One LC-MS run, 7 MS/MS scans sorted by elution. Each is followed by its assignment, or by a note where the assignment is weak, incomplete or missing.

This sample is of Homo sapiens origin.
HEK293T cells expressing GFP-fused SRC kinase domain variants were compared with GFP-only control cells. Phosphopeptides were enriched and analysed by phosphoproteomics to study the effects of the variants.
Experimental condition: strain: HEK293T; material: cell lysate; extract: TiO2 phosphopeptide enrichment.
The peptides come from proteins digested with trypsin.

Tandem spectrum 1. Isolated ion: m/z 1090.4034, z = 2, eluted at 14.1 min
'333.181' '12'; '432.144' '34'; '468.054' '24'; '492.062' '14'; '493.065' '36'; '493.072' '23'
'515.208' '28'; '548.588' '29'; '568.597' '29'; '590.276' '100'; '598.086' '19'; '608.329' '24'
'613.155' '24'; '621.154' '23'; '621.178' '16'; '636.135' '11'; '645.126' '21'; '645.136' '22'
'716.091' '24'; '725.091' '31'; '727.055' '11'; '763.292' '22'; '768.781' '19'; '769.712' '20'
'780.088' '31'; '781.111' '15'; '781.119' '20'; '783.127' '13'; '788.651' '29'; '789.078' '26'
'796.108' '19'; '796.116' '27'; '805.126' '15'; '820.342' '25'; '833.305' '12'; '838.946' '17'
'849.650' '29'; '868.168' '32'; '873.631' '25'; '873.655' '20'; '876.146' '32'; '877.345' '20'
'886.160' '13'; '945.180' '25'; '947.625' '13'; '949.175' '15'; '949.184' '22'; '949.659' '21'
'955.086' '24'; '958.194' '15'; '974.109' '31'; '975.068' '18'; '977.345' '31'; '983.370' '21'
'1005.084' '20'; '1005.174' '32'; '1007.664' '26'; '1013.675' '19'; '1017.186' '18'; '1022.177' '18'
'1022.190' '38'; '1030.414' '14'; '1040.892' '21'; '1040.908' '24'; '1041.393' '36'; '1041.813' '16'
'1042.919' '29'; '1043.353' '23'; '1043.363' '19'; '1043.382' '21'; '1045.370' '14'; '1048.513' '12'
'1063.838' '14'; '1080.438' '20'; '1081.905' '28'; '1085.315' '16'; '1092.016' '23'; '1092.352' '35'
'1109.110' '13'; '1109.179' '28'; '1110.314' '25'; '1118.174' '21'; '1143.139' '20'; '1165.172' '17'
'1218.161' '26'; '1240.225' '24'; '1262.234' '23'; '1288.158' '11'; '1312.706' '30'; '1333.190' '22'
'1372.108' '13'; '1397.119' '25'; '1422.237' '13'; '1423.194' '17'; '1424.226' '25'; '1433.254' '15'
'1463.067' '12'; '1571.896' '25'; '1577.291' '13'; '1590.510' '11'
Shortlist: {"TGVTSTSDS[+79.9663]EEEGDDQEGEK": 0.30, "TGVTSTS[+79.9663]DSEEEGDDQEGEK": 0.20, "TGVTS[+79.9663]TSDSEEEGDDQEGEK": 0.15, "TGVT[+79.9663]STSDSEEEGDDQEGEK": 0.10}
Fragment assignments, taking the likeliest candidate: y3 (333.181), y5 (590.276), y7 (820.342), y8 (877.345), b10 (1045.370), b15 (1590.510), p-NH3++ (1081.905)

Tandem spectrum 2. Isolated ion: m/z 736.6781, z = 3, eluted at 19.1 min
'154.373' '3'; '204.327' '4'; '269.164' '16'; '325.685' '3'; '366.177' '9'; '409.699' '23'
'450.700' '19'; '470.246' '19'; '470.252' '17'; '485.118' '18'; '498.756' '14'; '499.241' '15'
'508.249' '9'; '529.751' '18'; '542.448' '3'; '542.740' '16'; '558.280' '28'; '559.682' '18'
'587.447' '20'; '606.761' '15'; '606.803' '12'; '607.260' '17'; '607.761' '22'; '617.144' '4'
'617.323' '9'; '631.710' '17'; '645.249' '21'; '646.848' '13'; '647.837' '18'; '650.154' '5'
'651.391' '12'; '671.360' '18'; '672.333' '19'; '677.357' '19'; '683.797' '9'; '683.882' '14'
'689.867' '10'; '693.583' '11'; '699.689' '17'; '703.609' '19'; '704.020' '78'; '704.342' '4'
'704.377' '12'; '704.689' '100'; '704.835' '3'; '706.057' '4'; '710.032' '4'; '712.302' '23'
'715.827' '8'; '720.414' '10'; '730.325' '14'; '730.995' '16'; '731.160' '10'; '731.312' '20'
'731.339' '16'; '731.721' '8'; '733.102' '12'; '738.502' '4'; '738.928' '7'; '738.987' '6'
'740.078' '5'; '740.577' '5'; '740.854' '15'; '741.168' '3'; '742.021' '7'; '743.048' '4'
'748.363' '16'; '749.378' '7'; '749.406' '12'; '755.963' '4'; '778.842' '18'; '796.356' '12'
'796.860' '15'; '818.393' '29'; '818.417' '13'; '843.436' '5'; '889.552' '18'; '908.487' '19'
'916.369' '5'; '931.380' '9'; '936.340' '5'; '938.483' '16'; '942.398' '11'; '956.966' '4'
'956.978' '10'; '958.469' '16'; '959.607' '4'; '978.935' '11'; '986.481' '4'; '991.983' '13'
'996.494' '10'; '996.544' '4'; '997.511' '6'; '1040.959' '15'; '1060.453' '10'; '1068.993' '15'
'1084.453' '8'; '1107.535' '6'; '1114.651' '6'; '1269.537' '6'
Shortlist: {"KS[+79.9663]PSRLS[+79.9663]PAQGPPQPQSSAK": 0.85}
Monoisotopic mass: 2207.0137 Da
Intensity explained: 28%
Fragment assignments: y6 (617.323), y9++ (470.246), y10 (996.494), y10++ (498.756), y14++ (730.325), y18++ (956.966), b6 (749.378), b7 (916.369), b9 (1084.453), b9++ (542.740), b10++ (606.761), b11 (1269.537), b12++ (683.797), b14++ (796.356), y11-NH3 (1107.535), b6-H3PO4 (651.391), b6-H2O++ (366.177), b7-H3PO4 (818.393), b7-H3PO4++ (409.699), b9-H3PO4 (986.481), p-H3PO4+++ (704.020), p-NH3+++ (730.995), b10++ isotope (607.260), b10++ 2nd isotope (607.761), b14++ isotope (796.860)

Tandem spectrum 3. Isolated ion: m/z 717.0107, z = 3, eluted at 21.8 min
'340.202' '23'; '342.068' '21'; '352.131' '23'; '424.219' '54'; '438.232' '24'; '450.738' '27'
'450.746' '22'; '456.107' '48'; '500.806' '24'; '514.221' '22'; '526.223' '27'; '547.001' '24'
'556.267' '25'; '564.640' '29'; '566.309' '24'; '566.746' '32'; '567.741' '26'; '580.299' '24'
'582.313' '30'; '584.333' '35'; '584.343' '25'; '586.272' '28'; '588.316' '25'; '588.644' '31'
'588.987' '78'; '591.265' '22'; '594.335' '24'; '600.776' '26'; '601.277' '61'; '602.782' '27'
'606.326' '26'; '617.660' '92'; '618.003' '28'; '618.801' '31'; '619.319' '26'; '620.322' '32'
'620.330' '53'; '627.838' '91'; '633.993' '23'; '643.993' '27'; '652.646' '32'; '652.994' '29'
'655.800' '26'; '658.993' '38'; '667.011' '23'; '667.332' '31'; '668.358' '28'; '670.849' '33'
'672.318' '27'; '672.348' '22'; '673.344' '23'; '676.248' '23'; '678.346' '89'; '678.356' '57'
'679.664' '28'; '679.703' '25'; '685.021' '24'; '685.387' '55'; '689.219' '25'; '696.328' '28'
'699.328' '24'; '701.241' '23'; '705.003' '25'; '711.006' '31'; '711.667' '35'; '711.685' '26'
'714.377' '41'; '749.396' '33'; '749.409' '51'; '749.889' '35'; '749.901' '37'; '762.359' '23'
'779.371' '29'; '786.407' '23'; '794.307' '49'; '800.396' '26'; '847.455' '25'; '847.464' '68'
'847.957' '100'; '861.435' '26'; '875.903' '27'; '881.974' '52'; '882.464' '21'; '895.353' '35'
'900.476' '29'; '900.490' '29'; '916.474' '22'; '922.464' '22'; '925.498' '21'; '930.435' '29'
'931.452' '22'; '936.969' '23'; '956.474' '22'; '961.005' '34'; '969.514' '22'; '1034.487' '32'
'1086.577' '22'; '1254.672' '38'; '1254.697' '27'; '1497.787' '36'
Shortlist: {"NSSS[+79.9663]PVAATPASVNTTPDKPK": 0.90, "NS[+79.9663]SSPVAATPASVNTTPDKPK": 0.05}
Monoisotopic mass: 2148.0100 Da
Intensity explained: 25%
Fragment assignments, taking the likeliest candidate: y5 (584.343), y6 (685.387), y8 (900.476), y8++ (450.746), y10 (1086.577), y12 (1254.672), y12++ (627.838), y13++ (678.356), y15 (1497.787), y15++ (749.396), y17++ (847.455), b4 (456.107), b8 (794.307), b9 (895.353), y6-NH3 (668.358), y8-H2O (882.464), y12-NH3++ (619.319), y18-H3PO4++ (881.974), b8-H3PO4 (696.328), p-H2O+++ (711.006), internal SSS[+79.9663] (342.068), internal PDKP (438.232), y15++ isotope (749.901)

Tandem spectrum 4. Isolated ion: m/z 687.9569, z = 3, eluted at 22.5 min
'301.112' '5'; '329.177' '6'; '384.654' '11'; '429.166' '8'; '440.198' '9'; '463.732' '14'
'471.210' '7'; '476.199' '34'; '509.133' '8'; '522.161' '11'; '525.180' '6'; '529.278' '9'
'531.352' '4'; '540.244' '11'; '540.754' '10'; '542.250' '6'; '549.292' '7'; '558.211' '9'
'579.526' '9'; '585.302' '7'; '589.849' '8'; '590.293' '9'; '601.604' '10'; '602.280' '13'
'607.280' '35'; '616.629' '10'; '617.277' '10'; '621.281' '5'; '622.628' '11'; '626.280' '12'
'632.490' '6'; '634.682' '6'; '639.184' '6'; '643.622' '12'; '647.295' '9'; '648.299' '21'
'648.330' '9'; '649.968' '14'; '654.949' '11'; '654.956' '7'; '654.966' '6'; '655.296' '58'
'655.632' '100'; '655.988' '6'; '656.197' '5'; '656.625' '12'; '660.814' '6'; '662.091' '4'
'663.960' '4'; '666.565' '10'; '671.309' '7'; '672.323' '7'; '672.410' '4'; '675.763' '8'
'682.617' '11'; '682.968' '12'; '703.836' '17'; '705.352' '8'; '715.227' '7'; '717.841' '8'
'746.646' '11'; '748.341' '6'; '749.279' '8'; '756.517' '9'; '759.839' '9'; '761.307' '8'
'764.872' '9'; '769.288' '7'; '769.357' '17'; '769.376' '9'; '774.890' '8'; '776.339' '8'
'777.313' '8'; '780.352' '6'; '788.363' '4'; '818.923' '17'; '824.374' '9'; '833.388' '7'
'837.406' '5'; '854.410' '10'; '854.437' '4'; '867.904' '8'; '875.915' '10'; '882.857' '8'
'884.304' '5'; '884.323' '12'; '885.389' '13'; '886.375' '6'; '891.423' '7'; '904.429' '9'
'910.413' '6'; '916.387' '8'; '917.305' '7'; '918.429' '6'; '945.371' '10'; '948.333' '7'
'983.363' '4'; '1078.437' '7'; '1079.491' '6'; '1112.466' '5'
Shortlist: {"SGS[+79.9663]SQELDVKPSAS[+79.9663]PQER": 0.35, "SGSS[+79.9663]QELDVKPSAS[+79.9663]PQER": 0.30, "S[+79.9663]GSSQELDVKPSAS[+79.9663]PQER": 0.10, "SGS[+79.9663]SQELDVKPS[+79.9663]ASPQER": 0.10}
Fragment assignments, taking the likeliest candidate: y4 (529.278), y8++ (476.199), y9 (1079.491), y9++ (540.244), y11++ (647.295), y12++ (703.836), y15++ (875.915), b6 (656.197), b7 (769.288), b8 (884.304), b9 (983.363), y13-NH3++ (759.839), y16-H3PO4++ (910.413), b4-H3PO4 (301.112), b5-H3PO4 (429.166), b5-H2O (509.133), b6-H3PO4 (558.211), b7-H3PO4 (671.309), b9-H3PO4 (885.389), p-H3PO4+++ (655.296), internal S[+79.9663]PQE (522.161), p-H3PO4+++ isotope (655.632)

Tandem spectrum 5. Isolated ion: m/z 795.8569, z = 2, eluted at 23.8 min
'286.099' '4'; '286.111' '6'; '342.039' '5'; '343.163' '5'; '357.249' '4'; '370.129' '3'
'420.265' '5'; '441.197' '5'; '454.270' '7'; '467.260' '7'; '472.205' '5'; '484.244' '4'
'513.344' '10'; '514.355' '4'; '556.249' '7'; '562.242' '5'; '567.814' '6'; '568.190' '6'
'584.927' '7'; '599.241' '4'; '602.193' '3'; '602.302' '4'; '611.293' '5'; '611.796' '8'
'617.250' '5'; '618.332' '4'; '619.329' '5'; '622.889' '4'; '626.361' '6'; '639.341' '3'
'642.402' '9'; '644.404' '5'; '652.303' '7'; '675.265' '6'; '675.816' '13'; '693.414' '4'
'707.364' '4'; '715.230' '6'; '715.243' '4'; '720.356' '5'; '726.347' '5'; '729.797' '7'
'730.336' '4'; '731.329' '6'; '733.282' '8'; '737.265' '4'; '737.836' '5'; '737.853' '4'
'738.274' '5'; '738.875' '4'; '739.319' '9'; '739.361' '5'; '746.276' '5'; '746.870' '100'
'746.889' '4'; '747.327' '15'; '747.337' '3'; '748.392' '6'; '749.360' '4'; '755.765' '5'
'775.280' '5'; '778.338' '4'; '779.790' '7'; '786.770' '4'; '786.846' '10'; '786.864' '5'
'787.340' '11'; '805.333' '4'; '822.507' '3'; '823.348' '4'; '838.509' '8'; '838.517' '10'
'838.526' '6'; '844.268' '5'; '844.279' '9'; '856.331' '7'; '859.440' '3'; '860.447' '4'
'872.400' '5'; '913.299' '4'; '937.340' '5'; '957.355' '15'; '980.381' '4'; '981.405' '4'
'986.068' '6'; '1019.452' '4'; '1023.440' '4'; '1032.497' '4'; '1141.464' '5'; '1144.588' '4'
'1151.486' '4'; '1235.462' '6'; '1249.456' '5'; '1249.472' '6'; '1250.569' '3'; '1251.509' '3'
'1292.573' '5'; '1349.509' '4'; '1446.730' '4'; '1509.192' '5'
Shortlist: {"[-17.0265]-QEESES[+79.9663]PVERPLK": 0.95}
Monoisotopic mass: 1589.6974 Da
Intensity explained: 31%
Fragment assignments: y3 (357.249), y4 (513.344), y5 (642.402), y7 (838.517), y10++ (611.293), y11++ (675.816), b3 (370.129), y8-H3PO4++ (454.270), y10-H2O++ (602.302), y12-H2O++ (731.329), b5-H2O (568.190), b9-H3PO4 (980.381), p-H3PO4++ (746.870), p-H2O++ (786.846), p-NH3++ (787.340)

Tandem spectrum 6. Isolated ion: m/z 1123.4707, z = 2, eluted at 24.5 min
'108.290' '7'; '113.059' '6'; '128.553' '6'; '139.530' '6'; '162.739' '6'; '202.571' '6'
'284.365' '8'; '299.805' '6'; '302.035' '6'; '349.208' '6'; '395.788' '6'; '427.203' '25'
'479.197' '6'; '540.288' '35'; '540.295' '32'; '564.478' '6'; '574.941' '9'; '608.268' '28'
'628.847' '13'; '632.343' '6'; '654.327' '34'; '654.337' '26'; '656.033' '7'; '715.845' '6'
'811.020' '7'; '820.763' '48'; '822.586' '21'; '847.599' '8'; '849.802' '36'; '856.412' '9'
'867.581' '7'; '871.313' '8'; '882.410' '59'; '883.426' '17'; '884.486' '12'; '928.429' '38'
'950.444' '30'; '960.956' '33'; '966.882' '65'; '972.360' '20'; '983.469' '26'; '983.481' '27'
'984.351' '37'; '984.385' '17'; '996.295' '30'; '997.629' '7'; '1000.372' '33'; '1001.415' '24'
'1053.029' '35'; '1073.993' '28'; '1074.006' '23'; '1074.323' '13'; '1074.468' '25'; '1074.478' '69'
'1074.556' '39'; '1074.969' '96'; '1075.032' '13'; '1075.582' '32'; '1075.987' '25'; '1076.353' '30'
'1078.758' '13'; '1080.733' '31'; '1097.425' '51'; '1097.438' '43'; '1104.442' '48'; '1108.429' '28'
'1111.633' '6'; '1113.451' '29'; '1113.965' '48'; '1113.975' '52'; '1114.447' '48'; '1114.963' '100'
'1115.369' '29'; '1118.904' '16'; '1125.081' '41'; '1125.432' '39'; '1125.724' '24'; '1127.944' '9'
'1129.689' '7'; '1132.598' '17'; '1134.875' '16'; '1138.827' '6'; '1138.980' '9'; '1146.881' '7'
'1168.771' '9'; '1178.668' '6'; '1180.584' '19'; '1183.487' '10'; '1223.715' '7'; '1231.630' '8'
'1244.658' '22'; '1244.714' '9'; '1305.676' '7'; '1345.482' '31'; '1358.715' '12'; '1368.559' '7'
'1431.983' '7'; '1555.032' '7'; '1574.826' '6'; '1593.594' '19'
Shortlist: {"LNSQDSY[+79.9663]NNFTNNNPGNPR": 0.45, "LNSQDS[+79.9663]YNNFTNNNPGNPR": 0.10}
Fragment assignments, taking the likeliest candidate: y5 (540.288), y6 (654.327), y8 (882.410), y9 (983.469), b8-H2O (984.351), p-H3PO4++ (1074.478), p-H2O++ (1114.447), p-NH3++ (1114.963)

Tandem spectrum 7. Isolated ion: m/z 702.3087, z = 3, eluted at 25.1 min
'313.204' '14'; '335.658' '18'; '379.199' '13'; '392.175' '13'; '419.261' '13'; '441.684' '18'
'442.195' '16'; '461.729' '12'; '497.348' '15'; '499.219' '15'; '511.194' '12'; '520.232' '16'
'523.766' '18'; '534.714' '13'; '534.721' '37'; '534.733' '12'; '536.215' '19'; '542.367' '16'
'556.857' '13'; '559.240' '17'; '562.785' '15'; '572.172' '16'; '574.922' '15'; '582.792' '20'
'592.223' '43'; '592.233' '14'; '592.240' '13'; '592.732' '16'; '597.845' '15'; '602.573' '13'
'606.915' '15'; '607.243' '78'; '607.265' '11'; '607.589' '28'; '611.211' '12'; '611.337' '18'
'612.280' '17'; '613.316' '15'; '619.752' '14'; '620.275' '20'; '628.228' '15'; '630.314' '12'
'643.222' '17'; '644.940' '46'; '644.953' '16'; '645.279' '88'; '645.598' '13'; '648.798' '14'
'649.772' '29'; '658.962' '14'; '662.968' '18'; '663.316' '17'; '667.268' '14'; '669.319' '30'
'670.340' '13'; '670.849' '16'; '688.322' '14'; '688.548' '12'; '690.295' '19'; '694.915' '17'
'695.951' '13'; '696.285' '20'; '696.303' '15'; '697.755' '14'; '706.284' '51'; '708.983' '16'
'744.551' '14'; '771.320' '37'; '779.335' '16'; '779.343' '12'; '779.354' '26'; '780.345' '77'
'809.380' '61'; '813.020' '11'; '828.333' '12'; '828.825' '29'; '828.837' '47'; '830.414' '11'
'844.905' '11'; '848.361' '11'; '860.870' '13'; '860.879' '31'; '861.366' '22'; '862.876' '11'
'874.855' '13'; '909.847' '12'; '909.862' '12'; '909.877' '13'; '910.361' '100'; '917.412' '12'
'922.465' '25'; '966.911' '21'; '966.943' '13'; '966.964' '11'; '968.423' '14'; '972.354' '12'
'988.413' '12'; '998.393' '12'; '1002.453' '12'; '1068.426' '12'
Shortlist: {"RRPY[+79.9663]NDDADIDYINER": 0.90}
Monoisotopic mass: 2103.9011 Da
Intensity explained: 12%
Fragment assignments: y6 (809.380), y7 (922.465), y7++ (461.729), y10++ (612.280), b6++ (441.684), b8 (1068.426), b8++ (534.714), b9++ (592.233), b11++ (706.284), p-H2O+++ (696.303), b9++ isotope (592.732)